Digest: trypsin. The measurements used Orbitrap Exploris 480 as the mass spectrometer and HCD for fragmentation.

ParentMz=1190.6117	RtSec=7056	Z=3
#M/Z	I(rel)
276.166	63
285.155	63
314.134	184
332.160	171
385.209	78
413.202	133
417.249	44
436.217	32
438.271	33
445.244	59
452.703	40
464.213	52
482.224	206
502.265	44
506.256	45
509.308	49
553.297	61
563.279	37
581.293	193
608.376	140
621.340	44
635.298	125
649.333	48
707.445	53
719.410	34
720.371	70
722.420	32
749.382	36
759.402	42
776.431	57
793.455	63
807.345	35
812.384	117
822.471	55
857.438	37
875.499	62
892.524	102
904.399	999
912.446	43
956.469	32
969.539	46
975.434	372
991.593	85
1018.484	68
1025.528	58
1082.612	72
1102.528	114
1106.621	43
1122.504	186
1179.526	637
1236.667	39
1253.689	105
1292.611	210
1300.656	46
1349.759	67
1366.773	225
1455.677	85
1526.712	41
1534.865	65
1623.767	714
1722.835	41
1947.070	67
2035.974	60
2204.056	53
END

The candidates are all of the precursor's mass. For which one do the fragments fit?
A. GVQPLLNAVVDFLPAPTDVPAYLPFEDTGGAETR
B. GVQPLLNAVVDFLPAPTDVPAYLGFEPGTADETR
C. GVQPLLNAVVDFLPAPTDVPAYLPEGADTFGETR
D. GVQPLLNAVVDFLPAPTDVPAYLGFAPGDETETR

GVQPLLNAVVDFLPAPTDVPAYLGFAPGDETETR, option D. The matched b and y ions number 23 for A, 25 for B, 23 for C and 30 for D.

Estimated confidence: confident
Peaks accounted for:
276.17: y2
506.26: y4
635.30: y5
807.35: y7
904.40: y8
452.70: y8^2+
975.43: y9
1122.50: y10
1179.53: y11
1292.61: y12
1455.68: y13
1526.71: y14
1623.77: y15
812.38: y15^2+
1722.84: y16
2035.97: y19
1018.48: y19^2+
2204.06: y21
1102.53: y21^2+
285.16: b3
608.38: b6
722.42: b7
793.46: b8
892.52: b9
991.59: b10
1106.62: b11
1253.69: b12
1366.77: b13
1534.87: b15
1947.07: b19
776.43: b8-17
875.50: b9-17
1236.67: b12-17
314.13: int(PTD)
332.16: int(PAY)
385.21: int(AVVD)
413.20: int(PTDV)
438.27: int(VQPL)
445.24: int(PAYL)
482.22: int(PAPTD)
502.27: int(PAYLG)
509.31: int(PLLNA)
581.29: int(PAPTDV)
649.33: int(PAYLGF)